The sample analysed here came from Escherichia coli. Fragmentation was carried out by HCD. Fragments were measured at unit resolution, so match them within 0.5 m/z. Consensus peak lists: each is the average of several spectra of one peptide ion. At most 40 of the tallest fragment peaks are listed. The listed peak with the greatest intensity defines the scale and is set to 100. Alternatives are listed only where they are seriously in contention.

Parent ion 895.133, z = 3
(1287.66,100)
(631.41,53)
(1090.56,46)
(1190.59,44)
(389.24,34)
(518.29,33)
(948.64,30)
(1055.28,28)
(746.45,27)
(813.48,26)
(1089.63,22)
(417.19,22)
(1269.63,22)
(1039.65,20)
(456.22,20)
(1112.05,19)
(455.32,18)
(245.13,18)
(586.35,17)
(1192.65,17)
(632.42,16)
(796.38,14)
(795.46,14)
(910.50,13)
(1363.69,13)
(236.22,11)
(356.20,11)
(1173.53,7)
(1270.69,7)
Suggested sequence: LLQVGGNMLLLDEPTN[Deamidated]DLDIETLR (90%)
PTMs: deamidation on N16
Elemental formula: C116H195N29O41S
Monoisotopic mass: 2682.3786 Da
Protein match: Energy-dependent translational throttle protein EttA (ettA, P0A9W3)
Position in protein: 458-481
Organism: Escherichia coli
Residues the ladder does not order: L1-M8, L11-E13, N16-L18, T22-R24
Peak annotations:
389.24	y3
518.29	y4
631.41	y5
632.42	y5 13C
746.45	y6
795.46	b8-H2O
796.38	b8-NH3
813.48	b8
1039.65	b10
1089.63	y9
1173.53	y10-NH3
1190.59	y10
1269.63	y11-H2O
1287.66	y11